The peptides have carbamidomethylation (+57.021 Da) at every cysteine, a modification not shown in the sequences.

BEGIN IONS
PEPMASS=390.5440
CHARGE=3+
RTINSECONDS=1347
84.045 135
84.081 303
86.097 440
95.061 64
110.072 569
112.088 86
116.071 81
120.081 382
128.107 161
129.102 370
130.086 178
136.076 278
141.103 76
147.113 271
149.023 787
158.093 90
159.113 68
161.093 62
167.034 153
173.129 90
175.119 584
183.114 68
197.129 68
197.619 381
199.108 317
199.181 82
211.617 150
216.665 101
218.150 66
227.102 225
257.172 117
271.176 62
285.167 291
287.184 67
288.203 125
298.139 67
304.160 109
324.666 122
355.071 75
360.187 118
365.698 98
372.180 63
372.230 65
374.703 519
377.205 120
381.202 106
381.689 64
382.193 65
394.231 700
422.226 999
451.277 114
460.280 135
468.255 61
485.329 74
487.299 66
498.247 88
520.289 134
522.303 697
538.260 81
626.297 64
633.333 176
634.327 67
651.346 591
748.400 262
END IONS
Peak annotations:
m/z 84.045: imm E-H2O
m/z 86.097: imm L/I
m/z 110.072: imm H
m/z 112.088: imm R-NH3
m/z 136.076: imm Y
m/z 158.093: y1-NH3
m/z 175.119: y1
m/z 199.108: internal PE-CO
m/z 211.617: b4++
m/z 227.102: internal PE
m/z 257.172: a3
m/z 271.176: y2-NH3
m/z 285.167: b3
m/z 288.203: y2
m/z 298.139: internal PEA
m/z 324.666: b6++
m/z 360.187: b7++
m/z 365.698: y6-H2O++
m/z 374.703: y6++
m/z 394.231: a4
m/z 422.226: b4
m/z 522.303: y4
m/z 633.333: y5-H2O
m/z 651.346: y5
m/z 748.400: y6
Suggested sequence: RGAHPEAYLR - 0.99
Mods: none
Molecular formula: C51H80N18O14
Calculated mass: 1168.6101 Da
Share of listed intensity explained: 59%
Bonds covered: 7 of 9
Protein's organism: Mus musculus
Observed mass: 1168.610 Da
Stretches of unproven order: R1-A3

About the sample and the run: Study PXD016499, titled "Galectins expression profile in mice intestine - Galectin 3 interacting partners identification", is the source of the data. The sample originates from Mus musculus. Sample conditions: strain: C57BL/6; material: jejunum enterocytes. The protease here was trypsin. Fragmentation: HCD.